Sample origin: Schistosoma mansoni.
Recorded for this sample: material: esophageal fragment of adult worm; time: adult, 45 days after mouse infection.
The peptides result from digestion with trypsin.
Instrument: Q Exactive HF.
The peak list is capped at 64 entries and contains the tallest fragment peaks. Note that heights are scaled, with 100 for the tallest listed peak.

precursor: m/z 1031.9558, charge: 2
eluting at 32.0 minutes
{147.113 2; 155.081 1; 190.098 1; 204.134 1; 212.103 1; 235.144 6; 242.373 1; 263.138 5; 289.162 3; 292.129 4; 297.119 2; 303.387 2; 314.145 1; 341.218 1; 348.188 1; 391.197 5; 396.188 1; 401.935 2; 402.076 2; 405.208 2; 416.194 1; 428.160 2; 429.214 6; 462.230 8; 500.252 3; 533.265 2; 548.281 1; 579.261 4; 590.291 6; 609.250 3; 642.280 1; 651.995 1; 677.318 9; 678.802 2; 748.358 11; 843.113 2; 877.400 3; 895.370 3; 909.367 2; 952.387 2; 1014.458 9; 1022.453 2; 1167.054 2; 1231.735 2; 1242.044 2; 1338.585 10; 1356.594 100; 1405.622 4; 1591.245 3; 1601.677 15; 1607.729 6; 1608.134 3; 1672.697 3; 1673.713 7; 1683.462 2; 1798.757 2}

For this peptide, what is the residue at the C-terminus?
Residue: lysine (K).

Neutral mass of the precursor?
2061.897 Da [(m/z − 1.00728) × 2].

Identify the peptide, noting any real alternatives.
VYQAGGMPGGMHEASGAGGGSGK
Probability: 0.99

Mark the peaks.
147.113 [y1], 204.134 [y2], 348.188 [y4], 405.208 [y5], 533.265 [y7], 590.291 [y8], 677.318 [y9], 748.358 [y10], 877.400 [y11], 1014.458 [y12], 1356.594 [y16], 678.802 [y16++], 1672.697 [y20], 263.138 [b2], 391.197 [b3], 462.230 [b4], 1601.677 [b17], 1338.585 [y16-H2O], 235.144 [a2], 155.081 [internal PG], 212.103 [internal PGG], 292.129 [internal YQ], 314.145 [internal QAGG]

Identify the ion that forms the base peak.
Peak m/z 1356.594 -> y16: the last 16 residues (PGGMHEASGAGGGSGK), charge 1+.